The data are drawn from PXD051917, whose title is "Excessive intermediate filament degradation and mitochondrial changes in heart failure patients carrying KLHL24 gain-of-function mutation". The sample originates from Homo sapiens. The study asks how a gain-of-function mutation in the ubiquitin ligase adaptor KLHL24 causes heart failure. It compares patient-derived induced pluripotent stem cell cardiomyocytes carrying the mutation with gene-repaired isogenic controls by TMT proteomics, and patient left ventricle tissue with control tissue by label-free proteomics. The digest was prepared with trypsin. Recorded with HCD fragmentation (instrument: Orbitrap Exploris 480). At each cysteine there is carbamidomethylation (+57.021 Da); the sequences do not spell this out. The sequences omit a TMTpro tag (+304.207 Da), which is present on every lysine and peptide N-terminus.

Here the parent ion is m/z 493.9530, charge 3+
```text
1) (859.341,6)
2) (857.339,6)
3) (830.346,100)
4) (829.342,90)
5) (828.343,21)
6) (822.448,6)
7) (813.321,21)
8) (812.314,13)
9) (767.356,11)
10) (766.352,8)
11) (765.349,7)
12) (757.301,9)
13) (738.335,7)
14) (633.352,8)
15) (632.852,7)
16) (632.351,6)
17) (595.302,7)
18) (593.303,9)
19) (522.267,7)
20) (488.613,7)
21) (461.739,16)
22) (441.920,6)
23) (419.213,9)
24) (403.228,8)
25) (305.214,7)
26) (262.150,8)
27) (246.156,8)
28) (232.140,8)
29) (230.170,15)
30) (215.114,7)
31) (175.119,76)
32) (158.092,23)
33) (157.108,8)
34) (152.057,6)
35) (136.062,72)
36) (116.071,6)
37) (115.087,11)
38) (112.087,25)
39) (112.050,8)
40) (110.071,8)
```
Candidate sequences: {"HRPVEPERR": "60%"}
Identified fragments: y1 at 175.119, Imm-R-NH3 at 112.087, y1-NH3 at 158.092, Imm-H at 110.071, y1-H2O at 157.108, whole tag at 305.214